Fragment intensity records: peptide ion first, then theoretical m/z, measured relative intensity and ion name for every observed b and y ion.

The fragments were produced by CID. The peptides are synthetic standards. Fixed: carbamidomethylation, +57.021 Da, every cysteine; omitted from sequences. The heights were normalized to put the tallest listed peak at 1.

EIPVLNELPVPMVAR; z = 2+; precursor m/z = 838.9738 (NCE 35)
m/z 243.134; intensity 0.02; annotation b2
m/z 246.156; intensity 0.01; annotation y2
m/z 340.187; intensity 0.01; annotation b3
m/z 345.224; intensity 0.01; annotation y3
m/z 385.223; intensity 0.02; annotation y7 2+
m/z 439.255; intensity 0.02; annotation b4
m/z 476.265; intensity 0.01; annotation y4
m/z 506.286; intensity 0.01; annotation y9 2+
m/z 552.339; intensity 0.04; annotation b5
m/z 563.308; intensity 0.02; annotation y10 2+
m/z 573.318; intensity 0.23; annotation y5
m/z 619.850; intensity 0.02; annotation y11 2+
m/z 666.382; intensity 0.08; annotation b6
m/z 669.384; intensity 0.01; annotation y12 2+
m/z 672.386; intensity 0.02; annotation y6
m/z 717.911; intensity 1.00; annotation y13 2+
m/z 769.439; intensity 0.44; annotation y7
m/z 774.453; intensity 0.01; annotation y14 2+
m/z 795.425; intensity 0.09; annotation b7
m/z 882.523; intensity 0.11; annotation y8
m/z 908.509; intensity 0.13; annotation b8
m/z 1005.562; intensity 0.01; annotation b9
m/z 1011.566; intensity 0.05; annotation y9
m/z 1104.630; intensity 0.10; annotation b10
m/z 1125.609; intensity 0.12; annotation y10
m/z 1201.683; intensity 0.01; annotation b11
m/z 1238.693; intensity 0.05; annotation y11
m/z 1332.723; intensity 0.01; annotation b12
m/z 1337.761; intensity 0.01; annotation y12
m/z 1431.792; intensity 0.02; annotation b13
m/z 1434.814; intensity 0.05; annotation y13
m/z 1502.829; intensity 0.02; annotation b14
m/z 1547.898; intensity 0.01; annotation y14

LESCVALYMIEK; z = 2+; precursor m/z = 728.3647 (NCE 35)
m/z 243.134; intensity 0.15; annotation b2
m/z 276.155; intensity 0.06; annotation y2
m/z 330.166; intensity 0.07; annotation b3
m/z 389.239; intensity 0.12; annotation y3
m/z 434.236; intensity 0.01; annotation y7 2+
m/z 483.770; intensity 0.01; annotation y8 2+
m/z 490.197; intensity 0.04; annotation b4
m/z 520.280; intensity 0.40; annotation y4
m/z 563.785; intensity 0.01; annotation y9 2+
m/z 589.265; intensity 0.23; annotation b5
m/z 607.301; intensity 0.34; annotation y10 2+
m/z 660.302; intensity 0.16; annotation b6
m/z 671.823; intensity 0.05; annotation y11 2+
m/z 683.343; intensity 0.55; annotation y5
m/z 773.386; intensity 0.20; annotation b7
m/z 796.427; intensity 0.38; annotation y6
m/z 867.464; intensity 1.00; annotation y7
m/z 936.450; intensity 0.22; annotation b8
m/z 966.533; intensity 0.32; annotation y8
m/z 1067.490; intensity 0.10; annotation b9
m/z 1126.563; intensity 0.16; annotation y9
m/z 1180.574; intensity 0.09; annotation b10
m/z 1213.596; intensity 0.96; annotation y10
m/z 1309.617; intensity 0.09; annotation b11
m/z 1342.638; intensity 0.01; annotation y11

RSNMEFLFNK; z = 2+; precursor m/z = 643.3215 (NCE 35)
m/z 244.140; intensity 0.09; annotation b2
m/z 261.156; intensity 0.25; annotation y2
m/z 309.637; intensity 0.01; annotation b5 2+
m/z 358.183; intensity 0.02; annotation b3
m/z 383.171; intensity 0.03; annotation b6 2+
m/z 399.213; intensity 0.01; annotation y6 2+
m/z 408.224; intensity 0.24; annotation y3
m/z 439.713; intensity 0.03; annotation b7 2+
m/z 489.224; intensity 0.05; annotation b4
m/z 513.247; intensity 0.02; annotation b8 2+
m/z 521.308; intensity 0.12; annotation y4
m/z 565.271; intensity 0.01; annotation y9 2+
m/z 570.269; intensity 0.01; annotation b9 2+
m/z 618.266; intensity 0.37; annotation b5
m/z 668.377; intensity 0.16; annotation y5
m/z 765.335; intensity 0.43; annotation b6
m/z 797.419; intensity 0.03; annotation y6
m/z 878.419; intensity 1.00; annotation b7
m/z 928.460; intensity 0.02; annotation y7
m/z 1025.487; intensity 0.89; annotation b8
m/z 1042.503; intensity 0.04; annotation y8
m/z 1129.535; intensity 0.04; annotation y9
m/z 1139.530; intensity 0.35; annotation b9

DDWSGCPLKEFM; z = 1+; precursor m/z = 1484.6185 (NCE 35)
m/z 417.140; intensity 0.01; annotation b3
m/z 426.169; intensity 0.01; annotation y3
m/z 504.173; intensity 0.01; annotation b4
m/z 554.264; intensity 0.10; annotation y4
m/z 561.194; intensity 0.01; annotation b5
m/z 667.348; intensity 0.03; annotation y5
m/z 721.225; intensity 0.06; annotation b6
m/z 764.401; intensity 0.47; annotation y6
m/z 818.277; intensity 0.01; annotation b7
m/z 924.432; intensity 0.05; annotation y7
m/z 931.361; intensity 0.12; annotation b8
m/z 981.453; intensity 0.12; annotation y8
m/z 1059.456; intensity 0.05; annotation b9
m/z 1068.485; intensity 0.10; annotation y9
m/z 1188.499; intensity 0.61; annotation b10
m/z 1254.565; intensity 1.00; annotation y10
m/z 1335.567; intensity 0.50; annotation b11
m/z 1369.592; intensity 0.39; annotation y11

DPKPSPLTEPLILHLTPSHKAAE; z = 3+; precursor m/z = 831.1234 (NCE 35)
m/z 263.137; intensity 0.01; annotation b5 2+
m/z 278.148; intensity 0.01; annotation y5 2+
m/z 290.135; intensity 0.01; annotation y3
m/z 341.182; intensity 0.02; annotation b3
m/z 368.205; intensity 0.01; annotation b7 2+
m/z 370.190; intensity 0.01; annotation y7 2+
m/z 418.230; intensity 0.01; annotation y4
m/z 438.235; intensity 0.01; annotation b4
m/z 477.256; intensity 0.01; annotation y9 2+
m/z 483.251; intensity 0.01; annotation b9 2+
m/z 525.267; intensity 0.01; annotation b5
m/z 545.786; intensity 0.01; annotation y10 2+
m/z 555.289; intensity 0.01; annotation y5
m/z 588.319; intensity 0.01; annotation b11 2+
m/z 602.328; intensity 0.01; annotation y11 2+
m/z 622.320; intensity 0.01; annotation b6
m/z 642.321; intensity 0.01; annotation y6
m/z 644.861; intensity 0.01; annotation b12 2+
m/z 701.403; intensity 0.01; annotation b13 2+
m/z 715.412; intensity 0.01; annotation y13 2+
m/z 735.404; intensity 0.01; annotation b7
m/z 739.373; intensity 0.07; annotation y7
m/z 763.938; intensity 0.04; annotation y14 2+
m/z 769.932; intensity 0.04; annotation b14 2+
m/z 836.451; intensity 0.01; annotation b8
m/z 840.421; intensity 0.04; annotation y8
m/z 876.998; intensity 0.02; annotation b16 2+
m/z 878.983; intensity 0.01; annotation y16 2+
m/z 925.525; intensity 0.01; annotation b17 2+
m/z 935.525; intensity 0.01; annotation y17 2+
m/z 953.505; intensity 0.03; annotation y9
m/z 965.494; intensity 0.02; annotation b9
m/z 969.041; intensity 0.01; annotation b18 2+
m/z 984.052; intensity 0.09; annotation y18 2+
m/z 1027.568; intensity 0.03; annotation y19 2+
m/z 1037.570; intensity 0.01; annotation b19 2+
m/z 1062.547; intensity 0.01; annotation b10
m/z 1076.094; intensity 1.00; annotation y20 2+
m/z 1090.564; intensity 0.02; annotation y10
m/z 1101.618; intensity 0.01; annotation b20 2+
m/z 1137.136; intensity 0.01; annotation b21 2+
m/z 1172.655; intensity 0.01; annotation b22 2+
m/z 1175.631; intensity 0.01; annotation b11
m/z 1188.668; intensity 0.01; annotation y22 2+
m/z 1203.648; intensity 0.01; annotation y11
m/z 1288.715; intensity 0.01; annotation b12
m/z 1316.732; intensity 0.01; annotation y12
m/z 1401.799; intensity 0.01; annotation b13
m/z 1429.816; intensity 0.01; annotation y13
m/z 1526.869; intensity 0.01; annotation y14
m/z 1655.911; intensity 0.01; annotation y15
m/z 1752.990; intensity 0.01; annotation b16

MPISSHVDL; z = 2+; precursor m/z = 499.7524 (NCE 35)
m/z 229.101; intensity 0.05; annotation b2
m/z 242.132; intensity 0.01; annotation y4 2+
m/z 247.129; intensity 0.09; annotation y2
m/z 327.157; intensity 0.03; annotation b6 2+
m/z 329.164; intensity 0.01; annotation y6 2+
m/z 342.185; intensity 0.12; annotation b3
m/z 346.197; intensity 0.02; annotation y3
m/z 376.692; intensity 0.09; annotation b7 2+
m/z 385.706; intensity 0.06; annotation y7 2+
m/z 429.217; intensity 0.02; annotation b4
m/z 434.205; intensity 1.00; annotation b8 2+
m/z 434.232; intensity 1.00; annotation y8 2+
m/z 483.256; intensity 0.03; annotation y4
m/z 570.288; intensity 0.03; annotation y5
m/z 653.308; intensity 0.10; annotation b6
m/z 657.320; intensity 0.16; annotation y6
m/z 752.376; intensity 0.14; annotation b7
m/z 770.404; intensity 0.15; annotation y7
m/z 867.403; intensity 0.28; annotation b8
m/z 867.457; intensity 0.28; annotation y8

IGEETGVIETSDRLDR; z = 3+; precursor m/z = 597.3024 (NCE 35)
m/z 171.113; intensity 0.01; annotation b2
m/z 175.119; intensity 0.01; annotation y1
m/z 280.169; intensity 0.01; annotation y4 2+
m/z 300.155; intensity 0.01; annotation b3
m/z 381.199; intensity 0.01; annotation y6 2+
m/z 429.198; intensity 0.01; annotation b4
m/z 431.723; intensity 0.01; annotation y7 2+
m/z 496.244; intensity 0.01; annotation y8 2+
m/z 530.246; intensity 0.01; annotation b5
m/z 552.786; intensity 0.06; annotation y9 2+
m/z 559.331; intensity 0.01; annotation y4
m/z 602.320; intensity 0.01; annotation y10 2+
m/z 630.831; intensity 0.10; annotation y11 2+
m/z 674.358; intensity 0.01; annotation y5
m/z 681.355; intensity 0.06; annotation y12 2+
m/z 686.336; intensity 0.01; annotation b7
m/z 694.339; intensity 0.01; annotation b13 2+
m/z 745.876; intensity 0.10; annotation y13 2+
m/z 750.881; intensity 0.01; annotation b14 2+
m/z 761.390; intensity 0.01; annotation y6
m/z 799.420; intensity 0.01; annotation b8
m/z 808.394; intensity 0.01; annotation b15 2+
m/z 810.397; intensity 1.00; annotation y14 2+
m/z 838.908; intensity 0.33; annotation y15 2+
m/z 928.462; intensity 0.01; annotation b9
m/z 991.480; intensity 0.01; annotation y8
m/z 1029.510; intensity 0.01; annotation b10
m/z 1231.569; intensity 0.01; annotation b12